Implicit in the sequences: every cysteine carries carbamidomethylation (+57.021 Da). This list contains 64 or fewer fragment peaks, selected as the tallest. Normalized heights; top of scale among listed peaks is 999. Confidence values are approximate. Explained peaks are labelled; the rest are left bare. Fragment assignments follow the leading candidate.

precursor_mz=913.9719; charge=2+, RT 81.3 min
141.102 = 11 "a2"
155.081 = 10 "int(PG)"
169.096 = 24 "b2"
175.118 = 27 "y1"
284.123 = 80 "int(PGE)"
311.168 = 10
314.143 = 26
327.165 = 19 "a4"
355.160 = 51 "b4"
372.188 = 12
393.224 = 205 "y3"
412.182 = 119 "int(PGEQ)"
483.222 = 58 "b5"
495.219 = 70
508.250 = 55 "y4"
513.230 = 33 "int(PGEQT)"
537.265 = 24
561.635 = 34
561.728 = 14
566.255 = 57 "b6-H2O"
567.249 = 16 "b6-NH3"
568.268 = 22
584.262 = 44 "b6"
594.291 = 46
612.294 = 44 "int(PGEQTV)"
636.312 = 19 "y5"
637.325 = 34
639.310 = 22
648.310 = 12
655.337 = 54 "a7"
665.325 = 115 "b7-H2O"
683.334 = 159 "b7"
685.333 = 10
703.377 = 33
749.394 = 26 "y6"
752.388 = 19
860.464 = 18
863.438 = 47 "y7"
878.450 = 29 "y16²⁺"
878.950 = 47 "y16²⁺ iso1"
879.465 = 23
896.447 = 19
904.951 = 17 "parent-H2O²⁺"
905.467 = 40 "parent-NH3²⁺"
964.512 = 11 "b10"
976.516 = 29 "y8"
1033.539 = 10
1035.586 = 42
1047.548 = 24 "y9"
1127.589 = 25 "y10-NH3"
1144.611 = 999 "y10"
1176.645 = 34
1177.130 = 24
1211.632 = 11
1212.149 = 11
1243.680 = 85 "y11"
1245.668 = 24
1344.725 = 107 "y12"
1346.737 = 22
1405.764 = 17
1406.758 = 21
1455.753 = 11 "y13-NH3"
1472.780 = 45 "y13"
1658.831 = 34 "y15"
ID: APGEQTVPALNLQN(deam)AFR
Conf.: firm
Mods: deamidation on N14
Precursor error: -1.6 ppm
Matched intensity: 81%
Bonds covered: 14 of 16
Protein match: FACT complex subunit SPT16 (SUPT16H, Q9Y5B9)
Species: Homo sapiens
Order not shown by the fragments: G3-E4, A15-F16

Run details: The sample is from Homo sapiens. Recorded for this sample: strain: NB4; material: cells; medium: RPMI-1640; method: label-free nanoLC-MS/MS, Q Exactive, Top10 HCD. Digestion enzyme: trypsin. Fragmentation used: HCD.